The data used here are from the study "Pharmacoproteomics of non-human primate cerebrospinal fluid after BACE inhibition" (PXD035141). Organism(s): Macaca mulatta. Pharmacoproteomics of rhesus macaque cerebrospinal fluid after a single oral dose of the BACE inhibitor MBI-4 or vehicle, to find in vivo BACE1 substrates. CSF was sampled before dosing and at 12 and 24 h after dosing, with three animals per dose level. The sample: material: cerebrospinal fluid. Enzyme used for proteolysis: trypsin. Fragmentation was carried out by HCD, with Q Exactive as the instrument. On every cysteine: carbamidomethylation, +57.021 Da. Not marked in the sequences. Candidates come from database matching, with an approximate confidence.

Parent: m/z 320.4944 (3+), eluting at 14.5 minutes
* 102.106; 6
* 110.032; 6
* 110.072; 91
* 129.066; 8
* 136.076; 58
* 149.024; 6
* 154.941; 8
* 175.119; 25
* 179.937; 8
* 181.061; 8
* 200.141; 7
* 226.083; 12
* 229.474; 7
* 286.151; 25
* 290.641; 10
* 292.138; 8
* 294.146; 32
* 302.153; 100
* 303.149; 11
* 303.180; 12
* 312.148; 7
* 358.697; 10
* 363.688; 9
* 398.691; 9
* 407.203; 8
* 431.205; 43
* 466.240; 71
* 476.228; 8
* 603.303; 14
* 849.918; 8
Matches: {"ENIHYQR": "very strong, 99%"}
Modifications: none
Explained intensity: 68%
Cleavages seen: 5 of 6
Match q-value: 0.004
Source protein: Contactin-1 (CNTN1, G7N6Q4)
Taxon: Macaca mulatta
Neutral mass: 958.461 Da
Residues whose order the peaks leave open: E1-N2
Explained peaks: imm. H at 110.07, imm. Y at 136.08, y1 at 175.12, b2-H2O at 226.08, y2-NH3 at 286.15, y4²⁺ at 302.15, y2 at 303.18, y5²⁺ at 358.70, y6-NH3²⁺ at 407.20, y3 at 466.24, b4-H2O at 476.23, y4 at 603.30